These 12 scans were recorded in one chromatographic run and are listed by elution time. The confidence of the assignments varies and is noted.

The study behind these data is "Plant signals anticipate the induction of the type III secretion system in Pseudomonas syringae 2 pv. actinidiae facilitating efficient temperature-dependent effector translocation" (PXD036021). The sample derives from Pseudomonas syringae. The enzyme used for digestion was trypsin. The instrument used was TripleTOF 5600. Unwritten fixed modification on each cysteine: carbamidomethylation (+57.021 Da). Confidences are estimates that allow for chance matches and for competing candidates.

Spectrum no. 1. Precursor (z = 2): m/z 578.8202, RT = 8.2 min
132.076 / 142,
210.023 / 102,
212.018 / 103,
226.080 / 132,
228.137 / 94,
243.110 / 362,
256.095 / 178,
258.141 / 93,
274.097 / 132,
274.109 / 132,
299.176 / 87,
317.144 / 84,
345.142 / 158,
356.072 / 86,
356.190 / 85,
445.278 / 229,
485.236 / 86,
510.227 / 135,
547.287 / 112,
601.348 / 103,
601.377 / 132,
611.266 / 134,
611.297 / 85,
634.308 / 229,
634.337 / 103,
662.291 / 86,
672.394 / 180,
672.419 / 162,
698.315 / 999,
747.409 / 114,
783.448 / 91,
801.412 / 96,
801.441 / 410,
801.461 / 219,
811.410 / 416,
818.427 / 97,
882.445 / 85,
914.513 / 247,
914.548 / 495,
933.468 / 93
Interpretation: NQIEAGVAVQK
Probability: 99%
Cleavages seen: 5 of 10; Protein: Pyrroloquinoline quinone biosynthesis protein PqqE (YA0595_09080, A0AAW4DUM6); Location: 74-84; Observed mass: 1155.626 Da
Matched peaks:
| m/z | ion |
|---|---|
| 445.278 | y4 |
| 601.377 | y6 |
| 672.394 | y7 |
| 801.441 | y8 |
| 914.513 | y9 |
| 243.110 | b2 |
| 356.190 | b3 |
| 485.236 | b4 |
| 258.141 | y2-NH3 |
| 783.448 | y8-H2O |
| 226.080 | b2-NH3 |

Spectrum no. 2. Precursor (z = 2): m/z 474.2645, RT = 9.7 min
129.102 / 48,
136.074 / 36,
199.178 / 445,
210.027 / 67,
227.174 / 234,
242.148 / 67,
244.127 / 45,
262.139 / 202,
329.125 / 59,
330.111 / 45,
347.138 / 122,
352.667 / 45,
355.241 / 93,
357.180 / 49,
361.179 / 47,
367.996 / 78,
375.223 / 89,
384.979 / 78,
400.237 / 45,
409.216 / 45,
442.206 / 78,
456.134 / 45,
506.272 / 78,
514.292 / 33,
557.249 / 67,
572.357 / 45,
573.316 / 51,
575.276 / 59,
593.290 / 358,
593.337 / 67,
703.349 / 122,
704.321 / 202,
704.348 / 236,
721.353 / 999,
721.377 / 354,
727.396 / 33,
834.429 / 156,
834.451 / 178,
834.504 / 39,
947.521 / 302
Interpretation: LIQSMIDK
Probability: 99%
Cleavages seen: 6 of 7; Observed mass: 946.514 Da
Matched peaks:
| m/z | ion |
|---|---|
| 262.139 | y2 |
| 375.223 | y3 |
| 506.272 | y4 |
| 593.290 | y5 |
| 721.353 | y6 |
| 361.179 | y6++ |
| 834.429 | y7 |
| 227.174 | b2 |
| 355.241 | b3 |
| 573.316 | b5 |
| 129.102 | y1-H2O |
| 244.127 | y2-H2O |
| 575.276 | y5-H2O |
| 703.349 | y6-H2O |
| 704.321 | y6-NH3 |
| 352.667 | y6-NH3++ |
| 409.216 | y7-NH3++ |
| 199.178 | a2 |
| 947.521 | p |
| 242.148 | internal-IQ |
| 329.125 | internal-QSM-H2O |
| 347.138 | internal-QSM |

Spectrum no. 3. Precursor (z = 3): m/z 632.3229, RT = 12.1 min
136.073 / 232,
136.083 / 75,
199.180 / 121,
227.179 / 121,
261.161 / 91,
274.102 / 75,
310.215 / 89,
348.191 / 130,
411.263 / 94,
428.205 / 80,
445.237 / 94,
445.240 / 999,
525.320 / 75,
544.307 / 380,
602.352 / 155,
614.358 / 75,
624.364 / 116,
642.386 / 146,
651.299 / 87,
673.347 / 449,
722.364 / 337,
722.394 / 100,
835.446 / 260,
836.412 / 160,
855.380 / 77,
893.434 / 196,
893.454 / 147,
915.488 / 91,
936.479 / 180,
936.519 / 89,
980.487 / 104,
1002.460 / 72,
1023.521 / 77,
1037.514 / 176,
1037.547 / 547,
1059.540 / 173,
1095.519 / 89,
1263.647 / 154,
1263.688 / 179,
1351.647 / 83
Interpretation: LTLGTGVSADSGYEVPSNK
Probability: 90%
Cleavages seen: 10 of 18; Observed mass: 1893.947 Da
Matched peaks:
| m/z | ion |
|---|---|
| 261.161 | y2 |
| 348.191 | y3 |
| 445.240 | y4 |
| 544.307 | y5 |
| 673.347 | y6 |
| 836.412 | y7 |
| 893.434 | y8 |
| 980.487 | y9 |
| 1095.519 | y10 |
| 642.386 | b7 |
| 915.488 | b10 |
| 1059.540 | b12 |
| 1351.647 | b14 |
| 310.215 | b3-H2O |
| 624.364 | b7-H2O |
| 136.073 | imm Y |

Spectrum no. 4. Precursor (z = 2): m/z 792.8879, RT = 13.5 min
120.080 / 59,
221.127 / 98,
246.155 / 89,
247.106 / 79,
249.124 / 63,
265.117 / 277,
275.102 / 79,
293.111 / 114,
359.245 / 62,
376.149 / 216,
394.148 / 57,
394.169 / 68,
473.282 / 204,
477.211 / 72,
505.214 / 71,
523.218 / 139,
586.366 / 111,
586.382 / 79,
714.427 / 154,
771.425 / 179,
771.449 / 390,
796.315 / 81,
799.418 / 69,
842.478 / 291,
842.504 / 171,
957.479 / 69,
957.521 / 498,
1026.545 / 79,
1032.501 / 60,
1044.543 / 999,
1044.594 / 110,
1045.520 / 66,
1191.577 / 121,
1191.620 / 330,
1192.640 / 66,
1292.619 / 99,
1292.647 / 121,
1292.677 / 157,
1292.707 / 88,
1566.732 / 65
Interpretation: EYTFSDAGQINLAR
Probability: 99%
Cleavages seen: 11 of 13; Protein: Extracellular solute-binding protein (YA0595_01920, A0AAW4DU91); Location: 283-296; Observed mass: 1583.761 Da
Matched peaks:
| m/z | ion |
|---|---|
| 246.155 | y2 |
| 359.245 | y3 |
| 473.282 | y4 |
| 586.366 | y5 |
| 714.427 | y6 |
| 771.449 | y7 |
| 842.478 | y8 |
| 957.521 | y9 |
| 1044.543 | y10 |
| 1191.620 | y11 |
| 1292.647 | y12 |
| 293.111 | b2 |
| 1026.545 | y10-H2O |
| 275.102 | b2-H2O |
| 376.149 | b3-H2O |
| 523.218 | b4-H2O |
| 796.315 | b7-H2O |
| 265.117 | a2 |
| 221.127 | internal-TF-CO |
| 249.124 | internal-TF |
| 120.080 | imm F |

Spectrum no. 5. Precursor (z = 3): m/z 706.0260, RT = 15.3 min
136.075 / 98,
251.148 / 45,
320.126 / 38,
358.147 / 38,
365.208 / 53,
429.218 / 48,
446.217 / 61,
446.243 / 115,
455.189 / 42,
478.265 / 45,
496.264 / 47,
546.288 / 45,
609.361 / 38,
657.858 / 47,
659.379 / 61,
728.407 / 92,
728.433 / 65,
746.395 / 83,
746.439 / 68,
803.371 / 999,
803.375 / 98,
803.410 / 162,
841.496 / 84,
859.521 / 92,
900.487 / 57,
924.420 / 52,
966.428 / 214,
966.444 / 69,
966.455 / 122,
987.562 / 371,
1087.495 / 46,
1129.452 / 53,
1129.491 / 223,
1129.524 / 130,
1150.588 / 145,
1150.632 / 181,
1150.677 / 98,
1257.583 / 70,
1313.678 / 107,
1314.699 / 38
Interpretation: HLPPTLSLQYYPMEPSSR
Probability: 90%
Cleavages seen: 6 of 17; Protein: Outer membrane beta-barrel protein (YA0595_03605, A0AAW4DSW7); Location: 111-128; Observed mass: 2115.056 Da
Matched peaks:
| m/z | ion |
|---|---|
| 446.243 | y4 |
| 803.371 | y7 |
| 966.428 | y8 |
| 1129.491 | y9 |
| 251.148 | b2 |
| 659.379 | b6 |
| 987.562 | b9 |
| 1150.632 | b10 |
| 1313.678 | b11 |
| 429.218 | y4-NH3 |
| 728.407 | b7-H2O |
| 841.496 | b8-H2O |
| 455.189 | internal-QYY |
| 136.075 | imm Y |

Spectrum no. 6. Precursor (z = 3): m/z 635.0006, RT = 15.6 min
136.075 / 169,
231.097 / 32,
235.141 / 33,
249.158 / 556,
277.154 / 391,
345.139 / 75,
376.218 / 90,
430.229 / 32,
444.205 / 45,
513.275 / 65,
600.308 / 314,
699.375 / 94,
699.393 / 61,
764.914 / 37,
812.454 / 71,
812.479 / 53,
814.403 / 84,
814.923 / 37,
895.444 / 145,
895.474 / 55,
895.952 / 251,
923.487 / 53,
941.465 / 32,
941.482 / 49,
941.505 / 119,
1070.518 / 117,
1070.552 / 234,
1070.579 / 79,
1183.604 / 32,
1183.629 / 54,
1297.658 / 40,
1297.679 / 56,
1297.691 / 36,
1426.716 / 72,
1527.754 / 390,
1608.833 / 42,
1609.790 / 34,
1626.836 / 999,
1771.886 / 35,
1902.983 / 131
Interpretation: IYVTENIEELVSHTQK
Probability: 99%
Cleavages seen: 14 of 15; Protein: Iron uptake system component EfeM (efeM, Q4ZR20); Location: 50-65; Observed mass: 1901.980 Da
Matched peaks:
| m/z | ion |
|---|---|
| 513.275 | y4 |
| 600.308 | y5 |
| 699.375 | y6 |
| 812.454 | y7 |
| 941.505 | y8 |
| 1070.552 | y9 |
| 1183.629 | y10 |
| 1297.679 | y11 |
| 1426.716 | y12 |
| 1626.836 | y14 |
| 895.444 | y15++ |
| 277.154 | b2 |
| 376.218 | b3 |
| 1527.754 | b13 |
| 814.923 | b14++ |
| 923.487 | y8-H2O |
| 1608.833 | y14-H2O |
| 1609.790 | y14-NH3 |
| 1771.886 | y15-H2O |
| 249.158 | a2 |
| 1902.983 | p |
| 231.097 | internal-TE |
| 345.139 | internal-TEN |
| 444.205 | internal-VTEN |
| 136.075 | imm Y |
| 895.952 | y15++ 13C |

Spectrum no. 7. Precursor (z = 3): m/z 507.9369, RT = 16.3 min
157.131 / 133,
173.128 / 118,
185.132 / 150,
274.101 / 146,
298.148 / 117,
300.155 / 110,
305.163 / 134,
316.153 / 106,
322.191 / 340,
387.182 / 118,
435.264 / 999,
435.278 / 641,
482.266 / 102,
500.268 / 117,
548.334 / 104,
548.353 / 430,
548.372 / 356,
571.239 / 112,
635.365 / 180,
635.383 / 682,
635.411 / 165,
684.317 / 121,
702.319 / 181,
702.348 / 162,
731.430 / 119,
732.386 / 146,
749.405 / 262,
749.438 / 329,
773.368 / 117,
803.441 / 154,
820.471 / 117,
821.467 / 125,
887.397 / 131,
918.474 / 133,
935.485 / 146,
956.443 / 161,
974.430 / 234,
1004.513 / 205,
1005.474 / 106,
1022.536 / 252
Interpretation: LADSLSDANSLLFR
Probability: 99%
Cleavages seen: 11 of 13; Observed mass: 1520.789 Da
Matched peaks:
| m/z | ion |
|---|---|
| 322.191 | y2 |
| 435.278 | y3 |
| 548.353 | y4 |
| 635.383 | y5 |
| 749.438 | y6 |
| 820.471 | y7 |
| 935.485 | y8 |
| 1022.536 | y9 |
| 185.132 | b2 |
| 300.155 | b3 |
| 387.182 | b4 |
| 500.268 | b5 |
| 702.319 | b7 |
| 773.368 | b8 |
| 887.397 | b9 |
| 974.430 | b10 |
| 305.163 | y2-NH3 |
| 731.430 | y6-H2O |
| 803.441 | y7-NH3 |
| 918.474 | y8-NH3 |
| 1004.513 | y9-H2O |
| 482.266 | b5-H2O |
| 684.317 | b7-H2O |
| 956.443 | b10-H2O |
| 157.131 | a2 |
| 274.101 | internal-ADS |

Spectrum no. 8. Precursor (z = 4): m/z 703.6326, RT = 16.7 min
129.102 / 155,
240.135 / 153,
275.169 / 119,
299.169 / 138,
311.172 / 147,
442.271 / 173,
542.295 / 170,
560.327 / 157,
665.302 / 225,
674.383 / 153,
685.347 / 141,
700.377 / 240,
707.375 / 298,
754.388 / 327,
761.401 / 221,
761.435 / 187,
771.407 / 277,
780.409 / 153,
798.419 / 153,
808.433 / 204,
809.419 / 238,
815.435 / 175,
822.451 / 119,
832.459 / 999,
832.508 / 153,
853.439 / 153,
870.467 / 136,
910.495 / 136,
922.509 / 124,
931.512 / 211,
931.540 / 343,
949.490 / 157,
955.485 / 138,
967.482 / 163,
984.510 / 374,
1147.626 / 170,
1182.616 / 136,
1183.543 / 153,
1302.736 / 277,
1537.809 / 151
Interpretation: LTNLGNSAVGGVGGALQGVNTVASNATLQK
Probability: 90%
Cleavages seen: 9 of 29; Protein: Hrp pili protein HrpA (hrpA, A0AAW4E0V3); Location: 11-40; Observed mass: 2810.501 Da
Matched peaks:
| m/z | ion |
|---|---|
| 275.169 | y2 |
| 674.383 | y6 |
| 761.401 | y7 |
| 832.459 | y8 |
| 931.512 | y9 |
| 442.271 | b4 |
| 771.407 | b8 |
| 870.467 | b9 |
| 984.510 | b11 |
| 129.102 | y1-H2O |
| 815.435 | y8-NH3 |
| 707.375 | y14-NH3++ |
| 311.172 | b3-H2O |
| 853.439 | b9-NH3 |
| 967.482 | b11-NH3 |
| 299.169 | internal-LQG |

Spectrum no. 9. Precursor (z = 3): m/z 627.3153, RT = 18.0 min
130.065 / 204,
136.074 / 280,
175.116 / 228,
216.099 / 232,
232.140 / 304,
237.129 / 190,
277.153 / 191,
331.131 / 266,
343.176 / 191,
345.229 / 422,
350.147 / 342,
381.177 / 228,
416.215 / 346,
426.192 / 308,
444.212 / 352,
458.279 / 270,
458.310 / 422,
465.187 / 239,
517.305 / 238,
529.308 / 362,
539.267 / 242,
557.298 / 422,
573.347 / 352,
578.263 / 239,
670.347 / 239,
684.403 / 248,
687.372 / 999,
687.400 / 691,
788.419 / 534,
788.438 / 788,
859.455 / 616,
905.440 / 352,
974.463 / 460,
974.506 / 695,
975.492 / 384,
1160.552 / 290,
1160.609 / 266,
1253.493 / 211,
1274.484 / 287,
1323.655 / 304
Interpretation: GSEGLIYWDATNDLIGR
Probability: 99%
Cleavages seen: 13 of 16; Observed mass: 1878.924 Da
Matched peaks:
| m/z | ion |
|---|---|
| 175.116 | y1 |
| 232.140 | y2 |
| 345.229 | y3 |
| 458.310 | y4 |
| 573.347 | y5 |
| 687.372 | y6 |
| 788.419 | y7 |
| 859.455 | y8 |
| 974.506 | y9 |
| 1160.552 | y10 |
| 1323.655 | y11 |
| 331.131 | b4 |
| 444.212 | b5 |
| 557.298 | b6 |
| 670.347 | y6-NH3 |
| 426.192 | b5-H2O |
| 416.215 | a5 |
| 216.099 | internal-TN |
| 578.263 | internal-IYWD |
| 136.074 | imm Y |

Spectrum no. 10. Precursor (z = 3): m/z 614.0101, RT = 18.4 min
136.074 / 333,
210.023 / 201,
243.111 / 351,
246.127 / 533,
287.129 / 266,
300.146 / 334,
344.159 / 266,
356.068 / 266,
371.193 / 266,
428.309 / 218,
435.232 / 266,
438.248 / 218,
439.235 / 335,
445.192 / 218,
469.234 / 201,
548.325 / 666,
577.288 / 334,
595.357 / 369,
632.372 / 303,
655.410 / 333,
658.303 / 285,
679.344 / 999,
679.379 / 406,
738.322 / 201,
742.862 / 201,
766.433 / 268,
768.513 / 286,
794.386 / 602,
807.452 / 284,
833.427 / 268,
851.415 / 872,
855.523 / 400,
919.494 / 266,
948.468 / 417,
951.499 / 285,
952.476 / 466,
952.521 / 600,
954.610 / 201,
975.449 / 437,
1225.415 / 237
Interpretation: GFVICPPDVSLGPAIVAK
Probability: 90%
Cleavages seen: 5 of 17; Observed mass: 1839.008 Da
Matched peaks:
| m/z | ion |
|---|---|
| 655.410 | y7 |
| 768.513 | y8 |
| 855.523 | y9 |
| 954.610 | y10 |
| 632.372 | y13++ |
| 577.288 | b5 |

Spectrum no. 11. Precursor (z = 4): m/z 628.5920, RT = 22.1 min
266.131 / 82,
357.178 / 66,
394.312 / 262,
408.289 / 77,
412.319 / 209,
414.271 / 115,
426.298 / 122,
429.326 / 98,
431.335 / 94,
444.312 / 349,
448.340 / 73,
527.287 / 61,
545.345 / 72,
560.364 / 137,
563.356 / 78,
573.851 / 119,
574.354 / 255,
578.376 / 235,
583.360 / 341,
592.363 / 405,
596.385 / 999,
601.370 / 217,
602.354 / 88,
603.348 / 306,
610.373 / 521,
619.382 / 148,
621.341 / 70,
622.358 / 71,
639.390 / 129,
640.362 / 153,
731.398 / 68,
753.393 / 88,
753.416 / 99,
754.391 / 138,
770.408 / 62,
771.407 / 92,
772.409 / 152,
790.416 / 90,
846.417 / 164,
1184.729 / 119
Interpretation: AVIDQLVQALTQSGQLDETSPLGK
Probability: 90%
Cleavages seen: 6 of 23; Protein: Harpin HrpZ (hrpZ, A0A0E4AX18); Location: 38-61; Observed mass: 2510.339 Da
Matched peaks:
| m/z | ion |
|---|---|
| 414.271 | y4 |
| 602.354 | y6 |
| 731.398 | y7 |
| 846.417 | y8 |
| 527.287 | b5 |
| 640.362 | b6 |
| 622.358 | b6-H2O |

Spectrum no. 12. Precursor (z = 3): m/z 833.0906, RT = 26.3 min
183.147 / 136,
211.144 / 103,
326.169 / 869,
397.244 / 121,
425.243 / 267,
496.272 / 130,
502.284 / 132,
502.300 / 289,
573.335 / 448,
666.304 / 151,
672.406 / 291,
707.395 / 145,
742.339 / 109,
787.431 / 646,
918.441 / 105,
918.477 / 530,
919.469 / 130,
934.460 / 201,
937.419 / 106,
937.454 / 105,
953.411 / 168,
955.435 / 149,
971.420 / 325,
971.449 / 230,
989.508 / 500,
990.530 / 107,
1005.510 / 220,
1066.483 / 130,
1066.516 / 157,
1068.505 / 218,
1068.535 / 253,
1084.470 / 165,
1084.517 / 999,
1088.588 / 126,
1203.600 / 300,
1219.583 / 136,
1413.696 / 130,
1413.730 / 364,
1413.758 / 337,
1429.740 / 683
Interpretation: SGGFM[Oxidation]GLSFAIPIDVAMDVANQLK
Probability: 60%
Other contenders: SGGFM[Oxidation]GLSFAIPIDVAMDVANQIK (prob. 25%)
Observed mass: 2496.250 Da
Matched peaks for the first candidate:
| m/z | ion |
|---|---|
| 502.300 | y4 |
| 573.335 | y5 |
| 672.406 | y6 |
| 787.431 | y7 |
| 918.477 | y8 |
| 989.508 | y9 |
| 1088.588 | y10 |
| 1203.600 | y11 |
| 1413.730 | y13 |
| 666.304 | b7 |
| 971.420 | b10 |
| 1084.517 | b11 |
| 953.411 | b10-H2O |
| 1066.516 | b11-H2O |
| 211.144 | internal-IP |
| 326.169 | internal-PID |
| 425.243 | internal-PIDV |